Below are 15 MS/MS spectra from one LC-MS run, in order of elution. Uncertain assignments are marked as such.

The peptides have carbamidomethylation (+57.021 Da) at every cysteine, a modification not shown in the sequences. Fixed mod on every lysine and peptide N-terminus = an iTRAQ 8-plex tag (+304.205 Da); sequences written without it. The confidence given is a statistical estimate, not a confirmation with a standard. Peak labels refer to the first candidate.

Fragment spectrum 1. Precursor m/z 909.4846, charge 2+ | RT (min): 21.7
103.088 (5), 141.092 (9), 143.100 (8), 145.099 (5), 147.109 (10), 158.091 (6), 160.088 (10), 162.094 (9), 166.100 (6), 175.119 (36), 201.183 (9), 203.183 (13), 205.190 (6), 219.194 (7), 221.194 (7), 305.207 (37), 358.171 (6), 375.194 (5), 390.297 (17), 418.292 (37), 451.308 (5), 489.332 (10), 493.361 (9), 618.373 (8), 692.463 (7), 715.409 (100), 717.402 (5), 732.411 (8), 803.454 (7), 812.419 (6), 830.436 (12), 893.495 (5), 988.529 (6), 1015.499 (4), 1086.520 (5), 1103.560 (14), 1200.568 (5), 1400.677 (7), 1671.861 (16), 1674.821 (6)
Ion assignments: y1-NH3+ = 158.091 | y1+ = 175.119 | y3-NH3+ = 358.171 | y3+ = 375.194 | a1+ = 390.297 | b1+ = 418.292 | b2+ = 489.332 | b3+ = 618.373 | y7+ = 715.409 | b4+ = 732.411 | b5+ = 803.454 | y8-H2O+ = 812.419 | y8+ = 830.436 | b7+ = 988.529 | y10+ = 1015.499 | b8-NH3+ = 1086.520 | b8+ = 1103.560 | y14+ = 1400.677
Assignment: IAENAGQN[Deamidated]GAVIAER (99%)
Mods: deamidation on N8
Calculated monoisotopic mass: 1816.9586 Da
Intensity explained: 60%
Species: Microcystis aeruginosa

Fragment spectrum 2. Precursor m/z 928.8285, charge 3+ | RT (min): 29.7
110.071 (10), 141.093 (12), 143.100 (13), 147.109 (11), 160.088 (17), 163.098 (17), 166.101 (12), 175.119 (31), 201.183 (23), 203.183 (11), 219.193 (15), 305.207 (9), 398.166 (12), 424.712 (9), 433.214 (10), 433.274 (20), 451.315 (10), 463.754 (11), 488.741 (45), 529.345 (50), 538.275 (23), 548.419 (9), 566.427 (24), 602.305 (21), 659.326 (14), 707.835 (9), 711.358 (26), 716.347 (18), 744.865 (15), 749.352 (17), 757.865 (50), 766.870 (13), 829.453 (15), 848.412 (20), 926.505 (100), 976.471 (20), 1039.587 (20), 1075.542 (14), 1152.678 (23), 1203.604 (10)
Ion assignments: imm(H) = 110.071 | y1+ = 175.119 | PGGAD internal = 398.166 | b4++ = 424.712 | b1+ = 433.274 | y10++ = 463.754 | b5++ = 488.741 | y5+ = 529.345 | b6++ = 538.275 | b7++ = 602.305 | b8++ = 659.326 | b9-NH3++ = 707.835 | b3+ = 711.358 | b9++ = 716.347 | b10-H2O++ = 757.865 | b10++ = 766.870 | y9+ = 829.453 | b4+ = 848.412 | y10+ = 926.505 | b5+ = 976.471 | y11+ = 1039.587 | b6+ = 1075.542 | y12+ = 1152.678 | b7+ = 1203.604
Assignment: QYDHQVQNNTVILPGGADAAVIR at M+1 (99%)
Mods: only the fixed ones
Calculated monoisotopic mass: 2782.4669 Da
Intensity explained: 72%
Species: Microcystis aeruginosa

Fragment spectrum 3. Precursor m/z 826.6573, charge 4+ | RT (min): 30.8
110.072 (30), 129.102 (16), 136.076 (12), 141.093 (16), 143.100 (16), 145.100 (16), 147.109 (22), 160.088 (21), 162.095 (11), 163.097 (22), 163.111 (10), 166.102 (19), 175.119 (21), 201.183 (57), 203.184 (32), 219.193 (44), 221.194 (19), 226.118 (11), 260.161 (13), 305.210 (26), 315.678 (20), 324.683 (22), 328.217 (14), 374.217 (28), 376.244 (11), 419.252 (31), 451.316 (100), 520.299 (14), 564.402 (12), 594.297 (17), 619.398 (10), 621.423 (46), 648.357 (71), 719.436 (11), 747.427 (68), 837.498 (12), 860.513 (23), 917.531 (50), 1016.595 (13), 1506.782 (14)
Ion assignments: imm(H) = 110.072 | cleaved tag = 305.210 | b1+ = 419.252 | y1+ = 451.316 | b2+ = 520.299 | y2+ = 564.402 | y3+ = 621.423 | b3+ = 648.357 | a4+ = 719.436 | b4+ = 747.427 | y5+ = 837.498 | b5+ = 860.513 | b6+ = 917.531 | b7+ = 1016.595
Assignment: NTQVLGVSADDVDSHAEFCDSEGLK at M+2 (90%)
Mods: only the fixed ones
Calculated monoisotopic mass: 3300.6030 Da
Intensity explained: 50%
Species: Microcystis aeruginosa

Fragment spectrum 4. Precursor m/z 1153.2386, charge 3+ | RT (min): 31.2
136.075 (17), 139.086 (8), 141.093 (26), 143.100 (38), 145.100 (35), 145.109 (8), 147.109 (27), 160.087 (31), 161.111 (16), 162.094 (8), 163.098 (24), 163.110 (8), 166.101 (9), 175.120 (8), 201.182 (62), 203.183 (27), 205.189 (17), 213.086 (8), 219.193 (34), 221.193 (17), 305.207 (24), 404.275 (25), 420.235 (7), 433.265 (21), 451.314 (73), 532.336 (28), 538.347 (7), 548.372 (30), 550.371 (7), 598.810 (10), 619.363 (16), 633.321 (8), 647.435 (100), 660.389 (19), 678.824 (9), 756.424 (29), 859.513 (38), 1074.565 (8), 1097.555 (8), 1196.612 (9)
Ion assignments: b1+ = 404.275 | y1+ = 451.314 | b2+ = 532.336 | b8++ = 598.810 | b3+ = 619.363 | y3+ = 647.435 | b9++ = 678.824 | b4+ = 756.424 | y5+ = 859.513 | b8+ = 1196.612
Assignment: VQSHPDEVCPAGWQEGDATMVPDPVK (90%)
Mods: only the fixed ones
Calculated monoisotopic mass: 3456.6903 Da
Intensity explained: 37%
Species: Microcystis aeruginosa

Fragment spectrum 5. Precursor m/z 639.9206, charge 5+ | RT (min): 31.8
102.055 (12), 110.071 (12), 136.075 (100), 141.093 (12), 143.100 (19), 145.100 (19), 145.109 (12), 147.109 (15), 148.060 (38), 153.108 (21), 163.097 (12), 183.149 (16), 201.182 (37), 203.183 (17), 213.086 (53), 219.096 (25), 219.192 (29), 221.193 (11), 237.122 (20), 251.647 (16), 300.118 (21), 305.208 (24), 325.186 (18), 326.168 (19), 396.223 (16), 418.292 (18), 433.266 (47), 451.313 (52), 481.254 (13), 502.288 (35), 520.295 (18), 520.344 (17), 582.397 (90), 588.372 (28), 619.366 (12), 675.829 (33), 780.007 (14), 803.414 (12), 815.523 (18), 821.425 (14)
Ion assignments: imm(E) = 102.055 | imm(H) = 110.071 | imm(Y) = 136.075 | SPD internal = 300.118 | cleaved tag = 305.208 | PDL internal = 326.168 | b1+ = 433.266 | y1+ = 451.313 | y5-NH3++ = 481.254 | b2-H2O+ = 502.288 | b2+ = 520.295 | y2+ = 588.372 | b3+ = 619.366 | y9++ = 675.829 | b5-H2O+ = 803.414 | b5+ = 821.425
Assignment: QSVN[Deamidated]SIYSPDLATYGAEDQFDHK at M+1 (85%)
Mods: deamidation on N4
Calculated monoisotopic mass: 3193.5665 Da
Intensity explained: 44%
Species: Microcystis aeruginosa

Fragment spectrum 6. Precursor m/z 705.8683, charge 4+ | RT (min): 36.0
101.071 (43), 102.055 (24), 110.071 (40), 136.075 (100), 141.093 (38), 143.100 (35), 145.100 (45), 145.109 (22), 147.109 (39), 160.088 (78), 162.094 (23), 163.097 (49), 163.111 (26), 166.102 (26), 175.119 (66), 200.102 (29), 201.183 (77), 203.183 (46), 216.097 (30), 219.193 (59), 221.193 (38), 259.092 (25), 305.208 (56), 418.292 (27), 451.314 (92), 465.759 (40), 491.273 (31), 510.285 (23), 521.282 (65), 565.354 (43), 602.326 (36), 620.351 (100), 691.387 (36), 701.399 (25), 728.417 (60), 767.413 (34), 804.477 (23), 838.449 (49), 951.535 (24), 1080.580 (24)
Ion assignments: imm(Q) = 101.071 | imm(E) = 102.055 | imm(H) = 110.071 | y1+ = 175.119 | b2+ = 521.282 | y5+ = 602.326 | b3+ = 620.351 | y6+ = 701.399 | b4+ = 767.413 | y7+ = 838.449 | y8+ = 951.535 | y9+ = 1080.580
Assignment: SEVFSTAVDGQTNVEIHVLQGER at M+1 (85%)
Mods: only the fixed ones
Calculated monoisotopic mass: 2818.4404 Da
Intensity explained: 30%
Species: Microcystis aeruginosa

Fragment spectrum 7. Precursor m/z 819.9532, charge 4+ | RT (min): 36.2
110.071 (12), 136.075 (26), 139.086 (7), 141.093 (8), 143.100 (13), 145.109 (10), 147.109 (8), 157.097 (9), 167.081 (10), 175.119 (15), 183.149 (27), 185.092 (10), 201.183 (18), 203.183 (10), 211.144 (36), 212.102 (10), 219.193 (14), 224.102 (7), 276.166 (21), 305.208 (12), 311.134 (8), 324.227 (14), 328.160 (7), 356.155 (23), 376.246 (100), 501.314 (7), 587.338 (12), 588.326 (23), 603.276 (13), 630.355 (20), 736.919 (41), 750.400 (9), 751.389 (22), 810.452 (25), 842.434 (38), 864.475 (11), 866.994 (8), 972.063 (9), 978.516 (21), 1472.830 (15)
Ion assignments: imm(Y) = 136.075 | PS-CO internal = 157.097 | PS-H2O internal = 167.081 | y1+ = 175.119 | PL-CO internal = 183.149 | PS internal = 185.092 | PL internal = 211.144 | NP internal = 212.102 | PLI internal = 324.227 | NPSG internal = 356.155 | b1+ = 376.246 | y4+ = 501.314 | b3+ = 588.326 | PN[Deamidated]YLN internal = 603.276 | y5+ = 630.355 | y10++ = 736.919 | b4+ = 751.389 | y11++ = 810.452 | y7+ = 842.434 | b5+ = 864.475 | y12++ = 866.994 | y14++ = 972.063 | b6+ = 978.516 | y10+ = 1472.830
Assignment: APN[Deamidated]YLNPSGNPLIFPTKPDEVNIR at M+1 (90%)
Mods: deamidation on N3
Calculated monoisotopic mass: 3274.7811 Da
Intensity explained: 75%
Species: Microcystis aeruginosa

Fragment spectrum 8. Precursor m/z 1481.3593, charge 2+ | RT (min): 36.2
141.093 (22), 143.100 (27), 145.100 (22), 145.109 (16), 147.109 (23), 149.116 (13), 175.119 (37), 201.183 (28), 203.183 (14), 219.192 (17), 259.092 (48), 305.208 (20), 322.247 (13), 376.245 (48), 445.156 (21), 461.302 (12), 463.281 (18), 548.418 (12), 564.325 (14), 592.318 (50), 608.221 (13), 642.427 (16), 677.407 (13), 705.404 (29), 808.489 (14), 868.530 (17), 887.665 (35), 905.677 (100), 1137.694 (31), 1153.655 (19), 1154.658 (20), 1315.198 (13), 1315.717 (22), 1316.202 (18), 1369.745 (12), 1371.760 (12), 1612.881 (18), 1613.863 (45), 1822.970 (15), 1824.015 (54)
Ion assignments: y1+ = 175.119 | b1+ = 376.245 | b2+ = 463.281 | a3+ = 564.325 | b3+ = 592.318 | y5+ = 642.427 | a4+ = 677.407 | b4+ = 705.404 | y7+ = 868.530 | b5+ = 1137.694 | y10+ = 1153.655 | y10+ M+1 = 1154.658 | y14+ = 1612.881 | y16+ = 1822.970
Assignment: ASEIKPIPFSQPTSPEILQLR at M+2 (90%); ASEIKPIPFSQ[Deamidated]PTSPEILQLR at M+1 (5%)
The extra dalton could be deamidation or an isotope peak.
Mods: only the fixed ones
Calculated monoisotopic mass: 2958.7004 Da
Intensity explained: 35%
Species: Microcystis aeruginosa

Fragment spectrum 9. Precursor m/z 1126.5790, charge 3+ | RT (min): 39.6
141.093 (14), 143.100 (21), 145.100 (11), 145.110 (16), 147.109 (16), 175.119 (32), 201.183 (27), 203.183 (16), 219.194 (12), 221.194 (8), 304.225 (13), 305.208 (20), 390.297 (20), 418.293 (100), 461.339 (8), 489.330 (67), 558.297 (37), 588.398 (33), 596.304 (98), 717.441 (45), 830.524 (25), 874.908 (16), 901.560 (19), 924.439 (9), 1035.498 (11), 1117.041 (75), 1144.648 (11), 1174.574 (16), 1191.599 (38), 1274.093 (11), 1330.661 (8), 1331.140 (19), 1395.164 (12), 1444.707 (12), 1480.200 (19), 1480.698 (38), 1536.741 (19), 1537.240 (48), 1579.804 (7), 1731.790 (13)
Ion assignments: y1+ = 175.119 | a1+ = 390.297 | b1+ = 418.293 | a2+ = 461.339 | b2+ = 489.330 | y5+ = 558.297 | b3+ = 588.398 | y10++ = 596.304 | b4+ = 717.441 | b5+ = 830.524 | y17++ = 874.908 | b6+ = 901.560 | y18++ = 924.439 | y23++ = 1117.041 | b8+ = 1144.648 | y10+ = 1191.599 | y26++ = 1274.093 | y27++ = 1330.661 | y28++ = 1395.164 | y29++ = 1444.707 | y30++ = 1480.200 | y30++ M+1 = 1480.698 | y17-NH3+ = 1731.790
Assignment: LAVELAQN[Deamidated]GASAVVGPSGGSDGWAYRPSAQR at M+1 (90%)
Mods: deamidation on N8
Calculated monoisotopic mass: 3375.7114 Da
Intensity explained: 72%
Species: Microcystis aeruginosa

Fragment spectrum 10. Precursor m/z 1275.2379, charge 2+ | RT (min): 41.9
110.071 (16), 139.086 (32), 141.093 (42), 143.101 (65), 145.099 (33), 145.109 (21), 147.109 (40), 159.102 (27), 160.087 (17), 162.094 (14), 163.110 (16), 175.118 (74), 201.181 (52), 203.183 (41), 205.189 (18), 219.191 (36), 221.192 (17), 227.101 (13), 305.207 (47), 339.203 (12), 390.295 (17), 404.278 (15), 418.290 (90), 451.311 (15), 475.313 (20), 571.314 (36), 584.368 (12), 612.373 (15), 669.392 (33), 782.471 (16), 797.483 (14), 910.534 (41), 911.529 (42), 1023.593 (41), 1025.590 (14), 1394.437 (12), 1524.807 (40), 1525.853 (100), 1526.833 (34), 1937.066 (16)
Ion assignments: imm(H) = 110.071 | y1+ = 175.118 | QIP internal = 339.203 | a1+ = 390.295 | b1+ = 418.290 | b2+ = 475.313 | y5+ = 571.314 | a3+ = 584.368 | b3+ = 612.373 | b4+ = 669.392 | b5+ = 782.471 | y7+ = 797.483 | b6+ = 910.534 | y13+ = 1524.807
Assignment: IGHGIQIPLQYPELLPEVAR at M+2 (75%); IGHGIQ[Deamidated]IPLQYPELLPEVAR at M+1 (15%)
The extra dalton could be deamidation or an isotope peak.
Species: Microcystis aeruginosa

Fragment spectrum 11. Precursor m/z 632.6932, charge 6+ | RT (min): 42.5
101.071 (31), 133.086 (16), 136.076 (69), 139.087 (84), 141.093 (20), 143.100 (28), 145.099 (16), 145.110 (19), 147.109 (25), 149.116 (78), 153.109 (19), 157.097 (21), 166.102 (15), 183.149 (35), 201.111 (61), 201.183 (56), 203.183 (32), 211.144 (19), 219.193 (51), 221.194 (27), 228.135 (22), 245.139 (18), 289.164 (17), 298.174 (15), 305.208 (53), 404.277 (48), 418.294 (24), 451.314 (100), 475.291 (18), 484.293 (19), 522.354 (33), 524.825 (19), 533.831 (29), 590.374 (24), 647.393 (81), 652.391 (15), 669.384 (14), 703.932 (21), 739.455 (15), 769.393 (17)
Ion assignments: nothing assigned
Assignment: not identified

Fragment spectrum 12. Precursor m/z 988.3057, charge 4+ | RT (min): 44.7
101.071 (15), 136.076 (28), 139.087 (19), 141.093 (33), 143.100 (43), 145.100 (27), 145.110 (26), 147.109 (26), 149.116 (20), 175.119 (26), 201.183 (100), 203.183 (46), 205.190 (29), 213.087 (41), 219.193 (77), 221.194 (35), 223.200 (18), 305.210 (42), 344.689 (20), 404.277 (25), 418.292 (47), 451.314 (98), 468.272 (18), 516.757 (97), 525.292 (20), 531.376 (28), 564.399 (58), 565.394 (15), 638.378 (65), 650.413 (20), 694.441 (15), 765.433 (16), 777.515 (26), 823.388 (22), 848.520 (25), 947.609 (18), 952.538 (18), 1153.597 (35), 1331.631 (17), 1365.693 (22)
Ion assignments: imm(Q) = 101.071 | imm(Y) = 136.076 | cleaved tag = 305.210 | y1+ = 451.314 | b1+ = 468.272 | b2+ = 525.292 | y2+ = 564.399 | b3+ = 638.378 | y4+ = 777.515 | b5+ = 848.520 | y6+ = 947.609
Assignment: YGLPILSPVDDKGNFTAEAGQFAGLNVLK at M+3 (65%); YGLPILSPVDDKGN[Deamidated]FTAEAGQFAGLNVLK at M+2 (20%)
The extra dalton could be deamidation or an isotope peak.
Species: Microcystis aeruginosa

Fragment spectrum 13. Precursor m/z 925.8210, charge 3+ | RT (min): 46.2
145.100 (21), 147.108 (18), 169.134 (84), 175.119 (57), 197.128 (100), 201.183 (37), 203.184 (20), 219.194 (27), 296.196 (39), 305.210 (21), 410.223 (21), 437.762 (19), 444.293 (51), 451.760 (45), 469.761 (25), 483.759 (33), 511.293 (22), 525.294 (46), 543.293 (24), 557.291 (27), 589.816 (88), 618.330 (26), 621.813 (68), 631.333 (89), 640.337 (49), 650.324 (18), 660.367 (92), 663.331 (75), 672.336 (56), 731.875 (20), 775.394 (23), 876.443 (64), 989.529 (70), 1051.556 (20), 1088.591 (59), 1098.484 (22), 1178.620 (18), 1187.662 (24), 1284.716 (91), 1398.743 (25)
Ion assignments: PV-CO internal = 169.134 | y1+ = 175.119 | PV internal = 197.128 | PVV internal = 296.196 | cleaved tag = 305.210 | b4++ = 410.223 | y4+ = 444.293 | b5++ = 483.759 | b6++ = 557.291 | b7++ = 621.813 | y6+ = 660.367 | b8-H2O++ = 663.331 | b8++ = 672.336 | y7+ = 775.394 | y8+ = 876.443 | y9+ = 989.529 | y10+ = 1088.591 | b7-CH4SO+ = 1178.620 | y11+ = 1187.662 | y12+ = 1284.716
Assignment: RM[Oxidation]PNFFETFPVVLTDSEGIVR at M+1 (99%)
Mods: oxidation on M2
Calculated monoisotopic mass: 2773.4416 Da
Intensity explained: 62%
Species: Microcystis aeruginosa

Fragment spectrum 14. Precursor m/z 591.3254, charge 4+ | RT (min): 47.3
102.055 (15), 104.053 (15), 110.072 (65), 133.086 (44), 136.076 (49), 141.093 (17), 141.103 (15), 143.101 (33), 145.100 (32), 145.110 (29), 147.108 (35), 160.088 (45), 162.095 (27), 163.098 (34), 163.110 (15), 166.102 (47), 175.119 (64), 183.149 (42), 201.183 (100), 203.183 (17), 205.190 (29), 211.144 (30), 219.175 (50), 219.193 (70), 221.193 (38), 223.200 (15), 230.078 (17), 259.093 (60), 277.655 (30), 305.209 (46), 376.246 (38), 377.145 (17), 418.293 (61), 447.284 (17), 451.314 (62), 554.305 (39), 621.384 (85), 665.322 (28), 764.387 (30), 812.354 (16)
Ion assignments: imm(M) = 104.053 | imm(H) = 110.072 | y1+ = 175.119 | y5+ = 621.384 | b3+ = 665.322 | b4+ = 812.354
Assignment: MNDM[Oxidation]LINDFVIIPLVHR at M+2 (25%)

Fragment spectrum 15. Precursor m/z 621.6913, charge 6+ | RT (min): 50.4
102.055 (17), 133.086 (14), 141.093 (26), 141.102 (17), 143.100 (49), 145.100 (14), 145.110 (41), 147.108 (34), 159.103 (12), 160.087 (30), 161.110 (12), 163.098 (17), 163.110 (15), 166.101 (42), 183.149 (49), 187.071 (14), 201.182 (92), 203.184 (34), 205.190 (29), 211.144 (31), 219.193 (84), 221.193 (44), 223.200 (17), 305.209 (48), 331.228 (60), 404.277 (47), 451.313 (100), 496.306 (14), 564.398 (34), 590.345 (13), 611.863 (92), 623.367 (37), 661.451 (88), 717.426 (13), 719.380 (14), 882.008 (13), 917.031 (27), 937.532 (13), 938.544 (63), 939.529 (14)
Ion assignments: imm(E) = 102.055 | cleaved tag = 305.209 | y3++ = 331.228 | b1+ = 404.277 | y1+ = 451.313 | y2+ = 564.398 | b3+ = 590.345 | b6++ = 611.863 | y3+ = 661.451 | b4+ = 719.380 | b12++ = 917.031 | y15-H2O++ = 937.532
Assignment: VGEEAKPLLTDAIADSILSETMAVPLK at M+1 (90%)
Mods: only the fixed ones
Calculated monoisotopic mass: 3723.1148 Da
Intensity explained: 39%
Species: Microcystis aeruginosa

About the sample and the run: The material is from Microcystis aeruginosa. Sample details: strain: FACHB-905; material: cells; medium: BG-11 with varied phosphorus; time: 7 days; mixed conditions: phosphorus 5.4 mg/L (2 replicates), 0.054 mg/L (3 replicates), 0 mg/L (3 replicates); fraction: SCX fraction 9. Proteins were proteolysed with trypsin. Instrument: Q Exactive HF, HCD.